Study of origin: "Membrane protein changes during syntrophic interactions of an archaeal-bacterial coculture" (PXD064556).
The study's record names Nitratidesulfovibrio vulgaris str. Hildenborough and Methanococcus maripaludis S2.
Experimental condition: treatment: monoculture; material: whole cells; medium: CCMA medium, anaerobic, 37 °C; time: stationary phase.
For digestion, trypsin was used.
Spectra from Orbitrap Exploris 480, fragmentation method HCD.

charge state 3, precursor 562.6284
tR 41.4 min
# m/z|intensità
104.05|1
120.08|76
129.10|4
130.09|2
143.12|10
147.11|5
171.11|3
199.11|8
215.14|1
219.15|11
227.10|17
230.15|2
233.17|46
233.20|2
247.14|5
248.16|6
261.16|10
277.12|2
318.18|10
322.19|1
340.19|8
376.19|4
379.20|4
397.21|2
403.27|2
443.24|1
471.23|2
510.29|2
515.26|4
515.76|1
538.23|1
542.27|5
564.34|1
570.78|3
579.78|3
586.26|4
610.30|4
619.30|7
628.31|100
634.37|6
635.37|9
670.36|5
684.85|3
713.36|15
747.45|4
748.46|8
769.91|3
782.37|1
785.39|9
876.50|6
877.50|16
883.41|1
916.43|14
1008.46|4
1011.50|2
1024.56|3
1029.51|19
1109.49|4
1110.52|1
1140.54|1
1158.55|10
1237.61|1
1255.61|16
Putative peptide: FLGLPELMDKYMTK [toss-up]; or FLGLPEIMDKYMTK [toss-up]
The sequence fits with Ile and with Leu.
Fragment annotation for the leading candidate: [(104.05, "imm. M"), (120.08, "imm. F"), (129.10, "y1-H2O+"), (130.09, "y1-NH3+"), (143.12, "internal-LG-CO"), (147.11, "y1+"), (171.11, "internal-LG"), (199.11, "internal-PE-CO"), (227.10, "internal-PE"), (230.15, "y2-H2O+"), (233.17, "a2+"), (248.16, "y2+"), (261.16, "b2+"), (318.18, "b3+"), (340.19, "internal-LPE"), (379.20, "y3+"), (397.21, "internal-GLPE"), (471.23, "internal-PELM"), (515.26, "y8++"), (538.23, "internal-MDKY"), (542.27, "y4+"), (570.78, "y9-H2O++"), (579.78, "y9++"), (586.26, "internal-PELMD"), (619.30, "y10-H2O++"), (628.31, "y10++"), (670.36, "y5+"), (684.85, "y11++"), (713.36, "y12++"), (769.91, "y13++"), (785.39, "y6+"), (916.43, "y7+"), (1011.50, "y8-H2O+"), (1029.51, "y8+"), (1140.54, "y9-H2O+"), (1158.55, "y9+"), (1237.61, "y10-H2O+"), (1255.61, "y10+")]
Another precursor seems to contribute: VFEIAQIFR/2 at m/z 561.82, with b2+ 247.14, y2+ 322.19, b3+ 376.19, y5+ 634.37, y6+ 747.45, y7+ 876.50